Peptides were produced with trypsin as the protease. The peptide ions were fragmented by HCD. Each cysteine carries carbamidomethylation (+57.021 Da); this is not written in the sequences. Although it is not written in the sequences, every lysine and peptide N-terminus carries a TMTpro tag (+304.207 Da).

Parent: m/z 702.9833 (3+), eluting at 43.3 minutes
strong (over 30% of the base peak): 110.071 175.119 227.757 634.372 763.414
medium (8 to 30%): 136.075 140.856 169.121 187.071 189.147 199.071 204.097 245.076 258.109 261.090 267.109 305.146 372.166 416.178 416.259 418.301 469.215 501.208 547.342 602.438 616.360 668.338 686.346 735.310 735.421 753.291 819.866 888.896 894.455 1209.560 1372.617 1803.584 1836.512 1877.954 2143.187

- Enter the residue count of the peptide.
  15 amino acid residues.

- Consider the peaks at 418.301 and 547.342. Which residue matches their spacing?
  The spacing of 129.041 matches glutamate (E), whose residue mass is 129.043.

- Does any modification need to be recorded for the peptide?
  No.

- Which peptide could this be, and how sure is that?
  LESEMEDAYHEHQAN, probability 0.99

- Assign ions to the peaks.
  110.071,H immonium
136.075,Y immonium
187.071,y(2)-NH3
204.097,y(2)
245.076,ED internal
261.090,EM internal
267.109,HE internal
372.166,AYH internal
418.301,b(1)
469.215,y(4)
501.208,AYHE internal
547.342,b(2)
616.360,b(3)-H2O
634.372,b(3)
735.310,y(6)
735.421,a(4)
763.414,b(4)
819.866,b(11)++
894.455,b(5)
1209.560,b(8)
1372.617,b(9)

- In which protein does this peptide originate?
  Splicing factor, proline- and glutamine-rich (SFPQ, P23246), residues 519 to 533.

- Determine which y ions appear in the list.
  y2, y4 and y6.